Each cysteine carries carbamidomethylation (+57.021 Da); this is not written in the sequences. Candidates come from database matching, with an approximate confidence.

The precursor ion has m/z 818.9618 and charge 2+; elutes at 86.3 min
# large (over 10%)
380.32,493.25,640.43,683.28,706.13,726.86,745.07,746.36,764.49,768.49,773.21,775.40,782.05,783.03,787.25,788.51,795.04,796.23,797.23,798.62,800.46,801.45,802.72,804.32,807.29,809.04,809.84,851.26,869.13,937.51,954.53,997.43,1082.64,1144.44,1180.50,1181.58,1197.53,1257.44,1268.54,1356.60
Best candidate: LAALADQWQFLVQK[Label:13C(6)]
Certainty: confident
Next best: none in contention
Elemental formula: C71[13C]6H119N19O20
Theoretical neutral mass: 1635.9080 Da
Intensity explained: 43%
Cleavages seen: 10 of 13
Protein: Spectrin alpha chain, non-erythrocytic 1 (Sptan1, P16546)
Position in protein: 1633-1646
Interpreted peaks: 380.32 y(3), 493.25 y(4), 640.43 y(5), 768.49 y(6), 954.53 y(7), 1082.64 y(8), 1197.53 y(9), 1268.54 y(10), 726.86 y(12)++, 683.28 b(7), 869.13 b(8), 997.43 b(9), 1144.44 b(10), 1257.44 b(11), 1356.60 b(12), 937.51 y(7)-NH3, 851.26 b(8)-H2O

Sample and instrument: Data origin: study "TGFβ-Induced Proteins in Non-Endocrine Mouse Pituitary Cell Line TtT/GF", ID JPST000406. Sample organism: Mus musculus. Conditions of this sample: strain: TtT/GF; material: cultured cells; silac mix: vehicle (light) and SB431542 TGFβ receptor I inhibitor (heavy); fraction: fraction 11. enzyme=trypsin. Source instrument: LTQ Orbitrap. MS2 resolution: low (0.5 m/z tolerance).